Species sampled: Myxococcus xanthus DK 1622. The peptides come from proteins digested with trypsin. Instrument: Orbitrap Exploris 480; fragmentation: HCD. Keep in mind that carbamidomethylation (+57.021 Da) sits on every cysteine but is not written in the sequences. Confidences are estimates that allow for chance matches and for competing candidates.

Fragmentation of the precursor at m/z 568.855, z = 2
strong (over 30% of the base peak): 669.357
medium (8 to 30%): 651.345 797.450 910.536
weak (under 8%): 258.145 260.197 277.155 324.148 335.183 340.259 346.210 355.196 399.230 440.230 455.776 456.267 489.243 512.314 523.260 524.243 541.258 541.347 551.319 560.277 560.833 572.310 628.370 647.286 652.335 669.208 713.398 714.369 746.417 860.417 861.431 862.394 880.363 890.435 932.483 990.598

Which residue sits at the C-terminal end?
Lysine (K)

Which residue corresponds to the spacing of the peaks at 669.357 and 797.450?
They sit 128.093 apart, and that matches lysine (K) (residue mass 128.095).

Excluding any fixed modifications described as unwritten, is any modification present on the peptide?
No modification to report.

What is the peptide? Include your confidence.
LIIKPPEAQK
Probability correct: 99%

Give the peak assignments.
258.145 -> y2-NH3, 335.183 -> y6²⁺, 340.259 -> b3, 346.210 -> y3, 399.230 -> y7²⁺, 455.776 -> y8²⁺, 512.314 -> y9²⁺, 572.310 -> y5, 651.345 -> y6-H2O, 652.335 -> y6-NH3, 669.357 -> y6, 797.450 -> y7, 910.536 -> y8, 990.598 -> b9

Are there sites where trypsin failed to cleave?
There are none.